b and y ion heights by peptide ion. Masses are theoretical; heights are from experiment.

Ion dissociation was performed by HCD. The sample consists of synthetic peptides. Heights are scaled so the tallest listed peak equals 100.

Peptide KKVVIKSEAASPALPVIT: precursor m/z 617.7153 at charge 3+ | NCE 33
m/z: 120.0655, abundance: 19, assignment: y1
m/z: 129.1022, abundance: 24, assignment: b2(2+)
m/z: 228.1707, abundance: 2, assignment: b4(2+)
m/z: 233.1496, abundance: 43, assignment: y2
m/z: 257.1972, abundance: 8, assignment: b2
m/z: 356.2656, abundance: 6, assignment: b3
m/z: 429.2708, abundance: 14, assignment: y4
m/z: 455.3340, abundance: 7, assignment: b4
m/z: 492.3160, abundance: 2, assignment: b9(2+)
m/z: 527.8346, abundance: 2, assignment: b10(2+)
m/z: 568.4181, abundance: 14, assignment: b5
m/z: 571.3506, abundance: 14, assignment: b11(2+)
m/z: 619.8770, abundance: 9, assignment: b12(2+)
m/z: 655.3956, abundance: 85, assignment: b13(2+)
m/z: 711.9376, abundance: 100, assignment: b14(2+)
m/z: 760.4639, abundance: 16, assignment: b15(2+)
m/z: 809.9982, abundance: 12, assignment: b16(2+)
m/z: 983.6248, abundance: 2, assignment: b9
m/z: 1054.6619, abundance: 4, assignment: b10
m/z: 1141.6940, abundance: 4, assignment: b11

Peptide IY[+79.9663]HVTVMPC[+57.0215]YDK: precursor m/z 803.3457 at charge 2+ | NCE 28
m/z: 147.1128, abundance: 20, assignment: y1
m/z: 262.1397, abundance: 7, assignment: y2
m/z: 357.1210, abundance: 7, assignment: b2
m/z: 425.2031, abundance: 6, assignment: y3
m/z: 494.1799, abundance: 65, assignment: b3
m/z: 593.2484, abundance: 47, assignment: b4
m/z: 625.2888, abundance: 65, assignment: y10(2+)
m/z: 682.2865, abundance: 72, assignment: y5
m/z: 694.2960, abundance: 17, assignment: b5
m/z: 746.8036, abundance: 28, assignment: y11(2+)
m/z: 793.3644, abundance: 28, assignment: b6
m/z: 813.3270, abundance: 48, assignment: y6
m/z: 912.3954, abundance: 26, assignment: y7
m/z: 924.4049, abundance: 43, assignment: b7
m/z: 1013.4431, abundance: 100, assignment: y8
m/z: 1112.5115, abundance: 33, assignment: y9
m/z: 1459.5786, abundance: 8, assignment: b11

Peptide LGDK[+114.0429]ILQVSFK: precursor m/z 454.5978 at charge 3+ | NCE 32
m/z: 147.1128, abundance: 41, assignment: y1
m/z: 171.1128, abundance: 16, assignment: b2
m/z: 264.6425, abundance: 3, assignment: b4(2+)
m/z: 286.1397, abundance: 9, assignment: b3
m/z: 294.1812, abundance: 38, assignment: y2
m/z: 304.6738, abundance: 2, assignment: y5(2+)
m/z: 361.2158, abundance: 3, assignment: y6(2+)
m/z: 381.2133, abundance: 82, assignment: y3
m/z: 480.2816, abundance: 80, assignment: y4
m/z: 528.2776, abundance: 58, assignment: b4
m/z: 596.3402, abundance: 14, assignment: y9(2+)
m/z: 608.3402, abundance: 67, assignment: y5
m/z: 641.3617, abundance: 100, assignment: b5
m/z: 721.4243, abundance: 55, assignment: y6
m/z: 754.4457, abundance: 20, assignment: b6
m/z: 834.5084, abundance: 11, assignment: y7
m/z: 882.5043, abundance: 4, assignment: b7

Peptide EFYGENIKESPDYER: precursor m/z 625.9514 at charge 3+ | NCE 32
m/z: 175.1190, abundance: 19, assignment: y1
m/z: 277.1183, abundance: 12, assignment: b2
m/z: 304.1616, abundance: 5, assignment: y2
m/z: 340.1559, abundance: 25, assignment: y5(2+)
m/z: 383.6719, abundance: 2, assignment: y6(2+)
m/z: 467.2249, abundance: 38, assignment: y3
m/z: 512.2407, abundance: 23, assignment: y8(2+)
m/z: 568.7828, abundance: 9, assignment: y9(2+)
m/z: 582.2518, abundance: 17, assignment: y4
m/z: 625.8042, abundance: 25, assignment: y10(2+)
m/z: 679.3046, abundance: 62, assignment: y5
m/z: 690.3255, abundance: 11, assignment: y11(2+)
m/z: 718.8362, abundance: 100, assignment: y12(2+)
m/z: 766.3366, abundance: 52, assignment: y6
m/z: 800.3679, abundance: 73, assignment: y13(2+)
m/z: 873.9021, abundance: 6, assignment: y14(2+)
m/z: 895.3792, abundance: 70, assignment: y7
m/z: 1023.4742, abundance: 57, assignment: y8
m/z: 1136.5582, abundance: 8, assignment: y9

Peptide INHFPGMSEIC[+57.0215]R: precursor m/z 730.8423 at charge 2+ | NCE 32
m/z: 175.1190, abundance: 3, assignment: y1
m/z: 365.1932, abundance: 34, assignment: b3
m/z: 448.2337, abundance: 2, assignment: y3
m/z: 475.2151, abundance: 2, assignment: y8(2+)
m/z: 512.2616, abundance: 6, assignment: b4
m/z: 548.7493, abundance: 2, assignment: y9(2+)
m/z: 617.2788, abundance: 4, assignment: y10(2+)
m/z: 664.3083, abundance: 2, assignment: y5
m/z: 674.3003, abundance: 1, assignment: y11(2+)
m/z: 852.3702, abundance: 5, assignment: y7
m/z: 949.4230, abundance: 100, assignment: y8
m/z: 1096.4915, abundance: 20, assignment: y9
m/z: 1233.5503, abundance: 3, assignment: y10

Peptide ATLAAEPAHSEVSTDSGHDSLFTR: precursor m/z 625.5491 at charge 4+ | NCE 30
m/z: 173.0921, abundance: 24, assignment: b2
m/z: 175.1190, abundance: 3, assignment: y1
m/z: 286.1761, abundance: 7, assignment: b3
m/z: 357.2133, abundance: 7, assignment: b4
m/z: 423.2350, abundance: 2, assignment: y3
m/z: 438.2221, abundance: 12, assignment: y7(2+)
m/z: 466.7329, abundance: 5, assignment: y8(2+)
m/z: 510.2489, abundance: 23, assignment: y9(2+)
m/z: 567.7623, abundance: 2, assignment: y10(2+)
m/z: 592.2712, abundance: 21, assignment: y16(3+)
m/z: 615.9503, abundance: 3, assignment: y17(3+)
m/z: 618.2862, abundance: 2, assignment: y11(2+)
m/z: 623.3511, abundance: 14, assignment: y5
m/z: 648.3011, abundance: 100, assignment: y18(3+)
m/z: 661.8022, abundance: 9, assignment: y12(2+)
m/z: 691.3154, abundance: 7, assignment: y19(3+)
m/z: 711.3364, abundance: 7, assignment: y13(2+)
m/z: 714.9944, abundance: 37, assignment: y20(3+)
m/z: 738.3781, abundance: 14, assignment: y6
m/z: 738.6735, abundance: 72, assignment: y21(3+)
m/z: 775.8577, abundance: 3, assignment: y14(2+)
m/z: 776.3681, abundance: 29, assignment: y22(3+)
m/z: 819.3737, abundance: 26, assignment: y15(2+)
m/z: 875.4370, abundance: 2, assignment: y7
m/z: 887.9032, abundance: 17, assignment: y16(2+)
m/z: 923.4218, abundance: 6, assignment: y17(2+)
m/z: 932.4584, abundance: 5, assignment: y8
m/z: 971.9481, abundance: 35, assignment: y18(2+)
m/z: 1019.4905, abundance: 6, assignment: y9
m/z: 1036.4694, abundance: 3, assignment: y19(2+)
m/z: 1071.9879, abundance: 2, assignment: y20(2+)
m/z: 1322.5972, abundance: 2, assignment: y12

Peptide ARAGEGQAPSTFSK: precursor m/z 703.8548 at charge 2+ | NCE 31
m/z: 147.1128, abundance: 31, assignment: y1
m/z: 228.1455, abundance: 7, assignment: b2
m/z: 234.1448, abundance: 71, assignment: y2
m/z: 371.1855, abundance: 5, assignment: b8(2+)
m/z: 381.2133, abundance: 34, assignment: y3
m/z: 419.7119, abundance: 5, assignment: b9(2+)
m/z: 482.2609, abundance: 15, assignment: y4
m/z: 485.2467, abundance: 14, assignment: b5
m/z: 513.7518, abundance: 5, assignment: b11(2+)
m/z: 542.2681, abundance: 6, assignment: b6
m/z: 569.2930, abundance: 7, assignment: y5
m/z: 587.2860, abundance: 5, assignment: b12(2+)
m/z: 630.8020, abundance: 7, assignment: b13(2+)
m/z: 666.3457, abundance: 56, assignment: y6
m/z: 670.3267, abundance: 28, assignment: b7
m/z: 737.3828, abundance: 15, assignment: y7
m/z: 741.3638, abundance: 100, assignment: b8
m/z: 838.4166, abundance: 3, assignment: b9
m/z: 922.4629, abundance: 10, assignment: y9
m/z: 925.4486, abundance: 20, assignment: b10
m/z: 1026.4963, abundance: 39, assignment: b11
m/z: 1108.5270, abundance: 3, assignment: y11
m/z: 1173.5647, abundance: 47, assignment: b12
m/z: 1179.5641, abundance: 9, assignment: y12
m/z: 1260.5967, abundance: 23, assignment: b13

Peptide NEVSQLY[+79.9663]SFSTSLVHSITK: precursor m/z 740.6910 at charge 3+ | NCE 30
m/z: 147.1128, abundance: 7, assignment: y1
m/z: 244.0928, abundance: 100, assignment: b2
m/z: 248.1605, abundance: 17, assignment: y2
m/z: 293.1714, abundance: 2, assignment: y5(2+)
m/z: 343.1612, abundance: 43, assignment: b3
m/z: 361.2445, abundance: 2, assignment: y3
m/z: 430.1932, abundance: 3, assignment: b4
m/z: 442.7636, abundance: 3, assignment: y8(2+)
m/z: 448.2766, abundance: 21, assignment: y4
m/z: 493.2875, abundance: 6, assignment: y9(2+)
m/z: 536.8035, abundance: 8, assignment: y10(2+)
m/z: 585.3355, abundance: 39, assignment: y5
m/z: 610.3377, abundance: 3, assignment: y11(2+)
m/z: 653.8537, abundance: 7, assignment: y12(2+)
m/z: 671.3359, abundance: 5, assignment: b6
m/z: 684.4039, abundance: 23, assignment: y6
m/z: 775.3685, abundance: 22, assignment: y13(2+)
m/z: 797.4880, abundance: 13, assignment: y7
m/z: 831.9106, abundance: 36, assignment: y14(2+)
m/z: 884.5200, abundance: 24, assignment: y8
m/z: 895.9399, abundance: 6, assignment: y15(2+)
m/z: 939.4559, abundance: 48, assignment: y16(2+)
m/z: 985.5677, abundance: 20, assignment: y9
m/z: 988.9901, abundance: 24, assignment: y17(2+)
m/z: 1072.5997, abundance: 39, assignment: y10
m/z: 1219.6681, abundance: 12, assignment: y11
m/z: 1306.7002, abundance: 22, assignment: y12
m/z: 1549.7299, abundance: 8, assignment: y13

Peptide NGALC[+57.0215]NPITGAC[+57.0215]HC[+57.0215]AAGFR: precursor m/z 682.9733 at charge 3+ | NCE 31
m/z: 172.0717, abundance: 35, assignment: b2
m/z: 175.1190, abundance: 17, assignment: y1
m/z: 243.1088, abundance: 71, assignment: b3
m/z: 356.1928, abundance: 9, assignment: b4
m/z: 379.2088, abundance: 8, assignment: y3
m/z: 409.6899, abundance: 3, assignment: y7(2+)
m/z: 450.2459, abundance: 8, assignment: y4
m/z: 489.7053, abundance: 3, assignment: y8(2+)
m/z: 521.2831, abundance: 6, assignment: y5
m/z: 525.2238, abundance: 4, assignment: y9(2+)
m/z: 553.7346, abundance: 12, assignment: y10(2+)
m/z: 604.2584, abundance: 43, assignment: y11(2+)
m/z: 630.2664, abundance: 2, assignment: b6
m/z: 660.8004, abundance: 11, assignment: y12(2+)
m/z: 681.3137, abundance: 15, assignment: y6
m/z: 709.3268, abundance: 100, assignment: y13(2+)
m/z: 766.3483, abundance: 25, assignment: y14(2+)
m/z: 818.3726, abundance: 13, assignment: y7
m/z: 846.3636, abundance: 24, assignment: y15(2+)
m/z: 902.9056, abundance: 14, assignment: y16(2+)
m/z: 938.4242, abundance: 2, assignment: y17(2+)
m/z: 978.4033, abundance: 14, assignment: y8
m/z: 1106.4618, abundance: 27, assignment: y10
m/z: 1207.5095, abundance: 35, assignment: y11
m/z: 1320.5936, abundance: 5, assignment: y12
m/z: 1417.6464, abundance: 11, assignment: y13

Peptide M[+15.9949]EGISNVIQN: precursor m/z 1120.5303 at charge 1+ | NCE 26
m/z: 261.1194, abundance: 19, assignment: y2
m/z: 277.0853, abundance: 9, assignment: b2
m/z: 334.1067, abundance: 12, assignment: b3
m/z: 374.2034, abundance: 9, assignment: y3
m/z: 447.1908, abundance: 26, assignment: b4
m/z: 473.2718, abundance: 2, assignment: y4
m/z: 534.2228, abundance: 9, assignment: b5
m/z: 587.3148, abundance: 6, assignment: y5
m/z: 648.2657, abundance: 18, assignment: b6
m/z: 674.3468, abundance: 8, assignment: y6
m/z: 747.3342, abundance: 100, assignment: b7
m/z: 787.4308, abundance: 2, assignment: y7
m/z: 844.4523, abundance: 5, assignment: y8
m/z: 860.4182, abundance: 36, assignment: b8
m/z: 988.4768, abundance: 17, assignment: b9

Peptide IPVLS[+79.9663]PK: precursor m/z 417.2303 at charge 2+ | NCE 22
m/z: 147.1128, abundance: 4, assignment: y1
m/z: 211.1441, abundance: 5, assignment: b2
m/z: 244.1656, abundance: 8, assignment: y2
m/z: 310.2125, abundance: 1, assignment: b3
m/z: 360.6882, abundance: 100, assignment: y6(2+)
m/z: 411.1639, abundance: 1, assignment: y3
m/z: 524.2480, abundance: 4, assignment: y4
m/z: 623.3164, abundance: 12, assignment: y5
m/z: 720.3691, abundance: 33, assignment: y6

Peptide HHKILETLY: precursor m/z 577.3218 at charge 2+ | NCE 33
m/z: 182.0812, abundance: 76, assignment: y1
m/z: 258.6557, abundance: 3, assignment: b4(2+)
m/z: 275.1251, abundance: 100, assignment: b2
m/z: 295.1652, abundance: 49, assignment: y2
m/z: 315.1977, abundance: 12, assignment: b5(2+)
m/z: 379.7190, abundance: 20, assignment: b6(2+)
m/z: 396.2129, abundance: 4, assignment: y3
m/z: 403.2201, abundance: 20, assignment: b3
m/z: 430.2429, abundance: 81, assignment: b7(2+)
m/z: 486.7849, abundance: 60, assignment: b8(2+)
m/z: 508.7924, abundance: 8, assignment: y8(2+)
m/z: 516.3041, abundance: 28, assignment: b4
m/z: 629.3882, abundance: 38, assignment: b5
m/z: 758.4308, abundance: 47, assignment: b6
m/z: 859.4785, abundance: 43, assignment: b7
m/z: 879.5186, abundance: 11, assignment: y7
m/z: 972.5625, abundance: 12, assignment: b8
m/z: 1016.5775, abundance: 10, assignment: y8

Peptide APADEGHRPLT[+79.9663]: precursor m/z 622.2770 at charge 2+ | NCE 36
m/z: 169.0972, abundance: 100, assignment: b2
m/z: 240.1343, abundance: 27, assignment: b3
m/z: 313.1159, abundance: 6, assignment: y2
m/z: 352.1680, abundance: 5, assignment: y5(2+)
m/z: 355.1612, abundance: 27, assignment: b4
m/z: 410.1687, abundance: 19, assignment: y3
m/z: 466.2227, abundance: 6, assignment: b9(2+)
m/z: 484.2038, abundance: 12, assignment: b5
m/z: 502.7135, abundance: 8, assignment: y8(2+)
m/z: 522.7647, abundance: 11, assignment: b10(2+)
m/z: 566.2698, abundance: 8, assignment: y4
m/z: 586.7584, abundance: 24, assignment: y10(2+)
m/z: 678.2842, abundance: 8, assignment: b7
m/z: 703.3287, abundance: 7, assignment: y5
m/z: 760.3502, abundance: 14, assignment: y6
m/z: 834.3853, abundance: 23, assignment: b8
m/z: 1004.4197, abundance: 9, assignment: y8
m/z: 1075.4568, abundance: 16, assignment: y9